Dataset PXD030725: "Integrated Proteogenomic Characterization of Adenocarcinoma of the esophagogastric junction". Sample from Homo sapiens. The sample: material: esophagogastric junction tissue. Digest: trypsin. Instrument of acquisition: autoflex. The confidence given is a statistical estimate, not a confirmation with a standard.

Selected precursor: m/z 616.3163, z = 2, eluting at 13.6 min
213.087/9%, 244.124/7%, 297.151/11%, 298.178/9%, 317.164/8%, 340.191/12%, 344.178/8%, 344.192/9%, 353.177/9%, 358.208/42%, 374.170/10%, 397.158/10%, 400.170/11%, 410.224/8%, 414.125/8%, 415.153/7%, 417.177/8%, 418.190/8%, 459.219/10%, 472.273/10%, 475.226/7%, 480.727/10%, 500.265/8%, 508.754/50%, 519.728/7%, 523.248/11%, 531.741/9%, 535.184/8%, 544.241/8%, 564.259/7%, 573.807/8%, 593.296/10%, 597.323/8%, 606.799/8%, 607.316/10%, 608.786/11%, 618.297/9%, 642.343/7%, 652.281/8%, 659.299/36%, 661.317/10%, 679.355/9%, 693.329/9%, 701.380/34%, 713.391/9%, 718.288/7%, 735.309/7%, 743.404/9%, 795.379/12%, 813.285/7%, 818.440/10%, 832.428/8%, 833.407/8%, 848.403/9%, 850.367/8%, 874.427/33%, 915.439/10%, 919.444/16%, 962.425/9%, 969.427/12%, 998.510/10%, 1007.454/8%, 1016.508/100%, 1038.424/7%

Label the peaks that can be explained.
358.208 → y3 +PNK
701.380 → y6 +TLE
832.428 → y7 +M
919.444 → y8 +S
1016.508 → y9 +P
508.754 → y9^2
874.427 → b8
998.510 → y9-H2O
607.316 → p-H2O^2
344.178 → int TLE
417.177 → int PSMT

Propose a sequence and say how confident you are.
SKPSMTLEPNK - 0.99

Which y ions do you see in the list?
y3, y6, y7, y8 and y9.

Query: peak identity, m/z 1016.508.
The peak at m/z 1016.508 is the ion y9, which here means the last 9 residues (PSMTLEPNK), charge 1+.